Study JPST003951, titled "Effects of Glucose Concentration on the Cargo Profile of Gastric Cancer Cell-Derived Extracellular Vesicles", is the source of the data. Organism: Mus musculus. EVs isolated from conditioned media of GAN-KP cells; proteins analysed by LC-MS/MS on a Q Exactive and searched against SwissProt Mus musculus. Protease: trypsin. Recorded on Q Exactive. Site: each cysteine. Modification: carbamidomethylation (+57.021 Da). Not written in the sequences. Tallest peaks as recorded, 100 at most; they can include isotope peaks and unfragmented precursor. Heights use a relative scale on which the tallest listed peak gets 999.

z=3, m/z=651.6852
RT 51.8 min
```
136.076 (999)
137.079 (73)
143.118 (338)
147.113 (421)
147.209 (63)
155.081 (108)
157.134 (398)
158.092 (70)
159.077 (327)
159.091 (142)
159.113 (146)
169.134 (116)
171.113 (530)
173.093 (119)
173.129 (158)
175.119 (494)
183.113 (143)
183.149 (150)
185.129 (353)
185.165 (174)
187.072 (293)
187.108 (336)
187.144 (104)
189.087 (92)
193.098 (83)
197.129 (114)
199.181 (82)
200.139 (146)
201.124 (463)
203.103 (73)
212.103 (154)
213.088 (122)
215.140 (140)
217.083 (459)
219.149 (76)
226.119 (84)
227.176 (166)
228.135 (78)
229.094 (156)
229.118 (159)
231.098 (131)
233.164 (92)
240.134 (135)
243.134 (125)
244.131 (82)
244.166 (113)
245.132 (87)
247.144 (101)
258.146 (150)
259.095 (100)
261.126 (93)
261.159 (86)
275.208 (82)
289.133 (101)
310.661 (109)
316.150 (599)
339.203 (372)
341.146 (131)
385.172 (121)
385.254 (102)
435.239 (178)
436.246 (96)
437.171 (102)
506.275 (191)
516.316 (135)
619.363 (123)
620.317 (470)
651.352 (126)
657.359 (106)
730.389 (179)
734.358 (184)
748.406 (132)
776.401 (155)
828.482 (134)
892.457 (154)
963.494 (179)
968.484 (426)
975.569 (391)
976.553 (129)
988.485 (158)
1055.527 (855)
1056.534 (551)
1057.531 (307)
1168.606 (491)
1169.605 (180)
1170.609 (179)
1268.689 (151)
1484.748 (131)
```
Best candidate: IGLSVSEVISGYEIACKK (98%)
Formula: C86H145N21O28S; Mass error: +2.5 ppm; Share of listed intensity explained: 40%; Observed mass: 1952.034 Da; Order not fixed by the main ion series: I1-G2, L3-V8, G11-Y12
Fragment annotation:
136.076,immonium Y
1055.527,y(9)
316.150,int(VSE)
1056.534,y(9) M+1
171.113,b(2)
1168.606,y(10)
968.484,y(8)
147.113,y(1)
143.118,a(2)
1057.531,y(9) M+2
506.275,y(4)
1169.605,y(10) M+1
730.389,y(6)-H2O
1170.609,y(10) M+2
435.239,y(3)
258.146,int(GLS)
240.134,int(GLS-H2O)
748.406,y(6)
619.363,y(5)
436.246,y(3) M+1
245.132,y(4)-NH3²⁺
275.208,y(2)
137.079,immonium Y M+1